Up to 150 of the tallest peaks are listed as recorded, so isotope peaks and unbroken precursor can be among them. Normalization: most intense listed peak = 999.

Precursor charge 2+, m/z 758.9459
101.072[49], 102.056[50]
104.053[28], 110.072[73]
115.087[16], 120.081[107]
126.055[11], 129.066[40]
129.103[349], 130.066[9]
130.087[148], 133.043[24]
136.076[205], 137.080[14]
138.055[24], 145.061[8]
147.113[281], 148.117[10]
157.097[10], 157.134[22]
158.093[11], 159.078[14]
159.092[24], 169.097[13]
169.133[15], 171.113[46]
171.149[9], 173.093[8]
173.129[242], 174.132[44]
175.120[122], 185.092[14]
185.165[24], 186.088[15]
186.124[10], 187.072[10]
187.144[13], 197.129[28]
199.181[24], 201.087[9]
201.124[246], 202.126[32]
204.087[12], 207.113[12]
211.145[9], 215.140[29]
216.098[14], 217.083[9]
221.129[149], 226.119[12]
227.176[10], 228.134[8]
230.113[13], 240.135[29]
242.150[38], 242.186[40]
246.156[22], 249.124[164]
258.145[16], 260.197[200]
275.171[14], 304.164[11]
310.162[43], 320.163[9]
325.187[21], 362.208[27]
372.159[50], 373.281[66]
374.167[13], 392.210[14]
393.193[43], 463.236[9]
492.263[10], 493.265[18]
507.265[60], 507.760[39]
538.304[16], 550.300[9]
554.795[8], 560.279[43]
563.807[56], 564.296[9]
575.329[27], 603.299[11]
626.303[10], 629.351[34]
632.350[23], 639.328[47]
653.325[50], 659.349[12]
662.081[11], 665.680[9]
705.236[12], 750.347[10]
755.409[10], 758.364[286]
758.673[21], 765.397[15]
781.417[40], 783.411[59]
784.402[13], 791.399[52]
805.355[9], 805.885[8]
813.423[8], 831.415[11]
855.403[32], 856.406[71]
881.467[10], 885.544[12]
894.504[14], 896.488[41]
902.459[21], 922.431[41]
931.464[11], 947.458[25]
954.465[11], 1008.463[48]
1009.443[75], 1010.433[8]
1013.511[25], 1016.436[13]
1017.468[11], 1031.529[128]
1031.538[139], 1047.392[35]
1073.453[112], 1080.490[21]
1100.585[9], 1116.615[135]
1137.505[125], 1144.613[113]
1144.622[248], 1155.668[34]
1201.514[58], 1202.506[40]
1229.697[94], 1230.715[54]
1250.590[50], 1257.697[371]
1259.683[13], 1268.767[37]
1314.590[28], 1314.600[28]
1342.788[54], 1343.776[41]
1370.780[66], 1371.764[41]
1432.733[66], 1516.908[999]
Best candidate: TFIGGRPSNTLLIK (prob. 0.98)
Modifications: none
Backbone bonds with an ion: 7 of 13
Source protein: Glucose-6-phosphate isomerase, glycosomal (PGI, P13377)
Residues: 519-532
Taxon: Trypanosoma brucei
Neutral mass: 1515.877 Da
Stretches of unproven order: T1-F2, G4-R6, P7-T10
Assignments:
  147.113 y1
  260.197 y2
  373.281 y3
  885.544 y8
  1268.767 y12
  249.124 b2
  362.208 b3
  632.350 b6
  1031.529 b10
  1144.613 b11
  1257.697 b12
  629.351 b12++
  1370.780 b13
  129.103 y1-H2O
  130.087 y1-NH3
  242.186 y2-H2O
  1013.511 b10-H2O
  507.265 b10-H2O++
  507.760 b10-NH3++
  563.807 b11-H2O++
  564.296 b11-NH3++
  221.129 a2
  1116.615 a11
  1229.697 a12
  1342.788 a13
  228.134 int(IGG)
  120.081 imm(F)
  148.117 y1 isotope

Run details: The biological material was derived from Trypanosoma brucei. Sample conditions: material: cells; time: bloodstream form. Cleaved with trypsin. Instrument for these spectra: Q Exactive. The peak lists were processed by MaxQuant, which moves fragments of known charge to their 1+ m/z.